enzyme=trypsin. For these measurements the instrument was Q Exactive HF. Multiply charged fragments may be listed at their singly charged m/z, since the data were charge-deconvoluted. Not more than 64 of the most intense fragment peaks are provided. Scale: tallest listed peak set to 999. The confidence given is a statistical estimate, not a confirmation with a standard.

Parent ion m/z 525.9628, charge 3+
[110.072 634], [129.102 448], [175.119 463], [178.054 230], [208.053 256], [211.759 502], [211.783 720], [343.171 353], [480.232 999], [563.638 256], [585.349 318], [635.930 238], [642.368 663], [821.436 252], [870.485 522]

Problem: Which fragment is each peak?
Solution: 175.119 (y1 +R), 585.349 (y6), 642.368 (y7 +G), 870.485 (y9 +DI), 343.171 (b3 +RAD), 480.232 (b4 +H), 821.436 (b7 +IID), 110.072 (H immonium)

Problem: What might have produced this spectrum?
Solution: RADHIIDIGPGAGKR (99%)

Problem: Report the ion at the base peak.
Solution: m/z 480.232 is labelled b4, which refers to the first 4 residues (RADH), charge 1+.

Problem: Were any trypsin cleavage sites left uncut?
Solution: Count: 2. Location: after R1 and K14.

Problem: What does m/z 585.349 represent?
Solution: m/z 585.349 = y6; the last 6 residues (PGAGKR), charge 1+.